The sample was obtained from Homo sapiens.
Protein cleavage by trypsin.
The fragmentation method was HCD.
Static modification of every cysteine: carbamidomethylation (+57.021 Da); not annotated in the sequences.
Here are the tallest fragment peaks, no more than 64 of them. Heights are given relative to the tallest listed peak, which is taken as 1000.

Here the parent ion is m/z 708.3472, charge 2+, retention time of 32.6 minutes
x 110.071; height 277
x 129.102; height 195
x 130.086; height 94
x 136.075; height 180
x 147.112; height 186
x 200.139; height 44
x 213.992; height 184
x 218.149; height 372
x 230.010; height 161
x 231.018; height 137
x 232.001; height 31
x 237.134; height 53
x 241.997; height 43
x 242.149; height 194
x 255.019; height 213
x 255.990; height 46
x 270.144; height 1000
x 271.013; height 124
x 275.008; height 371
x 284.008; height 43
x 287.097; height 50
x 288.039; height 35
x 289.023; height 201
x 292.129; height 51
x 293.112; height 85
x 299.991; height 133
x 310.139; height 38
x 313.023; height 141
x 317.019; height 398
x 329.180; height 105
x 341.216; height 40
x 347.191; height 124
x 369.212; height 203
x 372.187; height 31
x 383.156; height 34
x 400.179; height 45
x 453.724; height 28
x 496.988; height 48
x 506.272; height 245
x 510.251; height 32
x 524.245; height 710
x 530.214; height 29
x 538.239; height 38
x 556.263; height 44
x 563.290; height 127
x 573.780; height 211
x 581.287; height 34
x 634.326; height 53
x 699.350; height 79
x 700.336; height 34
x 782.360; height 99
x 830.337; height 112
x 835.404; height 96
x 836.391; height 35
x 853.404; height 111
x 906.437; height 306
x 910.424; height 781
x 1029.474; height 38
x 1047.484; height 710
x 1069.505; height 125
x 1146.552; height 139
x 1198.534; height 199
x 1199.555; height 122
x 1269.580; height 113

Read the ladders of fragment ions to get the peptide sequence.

The precursor appears at m/z 708.3472 with charge 2+; its neutral mass is 1414.680 Da.

Stepping through the y ions from the C-terminus, beginning from water plus a proton (19.018):
y1 147.112: +128.094 = K
y2 218.149: +71.037 = A
y3 347.191: +129.042 = E
y4 510.251: +163.060 = Y
y5 581.287: +71.036 = A
y7 782.360: +201.073 = possibly N + S (order not shown)
y8 853.404: +71.044 = A
y9 910.424: +57.020 = G
y10 1047.484: +137.060 = H
y11 1146.552: +99.068 = V
Step from the last y ion to MH+: 269.14 = a gap, left open

b ladder as read from the N-terminus, with a proton (1.007) as the base:
b ion 270.144: +269.137 = a gap, left open
b ion 369.212: +99.068 = V
b ion 506.272: +137.060 = H
b ion 563.290: +57.018 = G
b ion 634.326: +71.036 = A
b ion 835.404: +201.078 = possibly N + S (order not shown)
b ion 906.437: +71.033 = A
b ion 1069.505: +163.068 = Y
b ion 1198.534: +129.029 = E
b ion 1269.580: +71.046 = A
From the final b ion to the full peptide (MH+, water subtracted): 128.10 = K

Combined: [269.137 Da]VHGA[201.078 Da]AYEAK. These steps give only the mass of each gap.

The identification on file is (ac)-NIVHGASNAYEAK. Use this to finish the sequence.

(ac)-NI accounts for the 269.137 gap (calc. 269.138).
SN accounts for the 201.078 gap (calc. 201.075).
Its calculated mass is 1414.684 Da, and the precursor gives 1414.680.

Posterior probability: 99%
Peak assignments:
110.071: Imm-H
129.102: y1-H2O
130.086: y1-NH3
136.075: Imm-Y
147.112: y1
200.139: y2-H2O
218.149: y2
237.134: internal VH
242.149: a2
270.144: b2
293.112: internal YE
329.180: y3-H2O
341.216: a3
347.191: y3
369.212: b3
453.724: b9^2
506.272: b4
510.251: y4
524.245: y10^2
563.290: b5
573.780: y11^2
581.287: y5
634.326: b6
699.350: precursor-H2O^2
782.360: y7
835.404: b8
853.404: y8
906.437: b9
910.424: y9
1029.474: y10-H2O
1047.484: y10
1069.505: b10
1146.552: y11
1198.534: b11
1269.580: b12